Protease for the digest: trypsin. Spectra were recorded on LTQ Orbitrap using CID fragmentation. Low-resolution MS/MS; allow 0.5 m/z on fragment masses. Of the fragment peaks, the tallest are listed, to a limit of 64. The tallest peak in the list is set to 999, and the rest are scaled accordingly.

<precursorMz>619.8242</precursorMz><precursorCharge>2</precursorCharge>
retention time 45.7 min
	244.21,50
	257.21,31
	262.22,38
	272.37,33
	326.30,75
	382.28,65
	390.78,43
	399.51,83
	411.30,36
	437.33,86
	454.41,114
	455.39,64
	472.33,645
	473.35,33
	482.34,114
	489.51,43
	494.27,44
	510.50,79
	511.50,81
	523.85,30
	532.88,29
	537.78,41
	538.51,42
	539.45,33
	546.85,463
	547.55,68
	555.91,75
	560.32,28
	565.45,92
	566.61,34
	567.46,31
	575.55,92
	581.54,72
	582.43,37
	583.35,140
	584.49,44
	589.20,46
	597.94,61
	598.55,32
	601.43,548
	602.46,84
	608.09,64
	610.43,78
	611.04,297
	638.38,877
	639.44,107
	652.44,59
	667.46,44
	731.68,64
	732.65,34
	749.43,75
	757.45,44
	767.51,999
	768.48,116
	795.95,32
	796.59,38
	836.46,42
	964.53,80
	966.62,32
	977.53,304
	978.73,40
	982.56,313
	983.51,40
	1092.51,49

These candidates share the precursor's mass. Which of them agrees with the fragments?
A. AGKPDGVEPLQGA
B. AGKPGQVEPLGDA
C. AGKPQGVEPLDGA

(C)
b and y ion matches: 9 for A, 14 for B and 17 for C.

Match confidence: 99%
What each peak is:
y3-H2O: 244.21
b3: 257.21
y3: 262.22
a4: 326.30
a5: 454.41
y5: 472.33
y5 13C: 473.35
b5: 482.34
b11^2 or y11-H2O^2: 546.85
y11^2: 555.91
b12^2 or y12-H2O^2: 575.55
y6-H2O: 583.35
y6: 601.43
y6 13C: 602.46
a7: 610.43
p-H2O^2: 611.04
b7: 638.38
b7 13C: 639.44
b8-H2O: 749.43
y8: 757.45
b8: 767.51
b8 13C: 768.48
y10-H2O: 964.53
b10: 977.53
y10: 982.56
y10 13C: 983.51